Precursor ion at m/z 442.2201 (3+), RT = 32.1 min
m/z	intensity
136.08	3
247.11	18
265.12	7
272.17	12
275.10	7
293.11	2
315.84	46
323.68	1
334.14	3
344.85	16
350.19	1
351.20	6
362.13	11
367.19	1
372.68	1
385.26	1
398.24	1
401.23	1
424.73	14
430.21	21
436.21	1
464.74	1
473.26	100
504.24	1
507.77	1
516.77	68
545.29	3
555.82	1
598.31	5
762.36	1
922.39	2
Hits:
  EYSPFRC[Carbamidomethyl]IPR, 99%
Modified residues: carbamidomethylation on C7; Precursor error: -0.7 ppm; Residues the ladder does not order: P9-R10
Peak annotations: y2+ = 272.17, y3+ = 385.26, y4+ = 545.29, y5++ = 351.20, y6++ = 424.73, y7++ = 473.26, y7+++ = 315.84, y8++ = 516.77, y8+++ = 344.85, y9++ = 598.31, b2+ = 293.11, y7-NH3++ = 464.74, y8-H2O++ = 507.77, b2-H2O+ = 275.10, b3-H2O+ = 362.13, b6-H2O+ = 762.36, b7-H2O+ = 922.39, a2+ = 265.12, precursor-H2O+++ = 436.21, internal PFR = 401.23, Y immonium = 136.08

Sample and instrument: The sample: run type: standard. The experiment used HCD for fragmentation. The peptides are synthetic standards.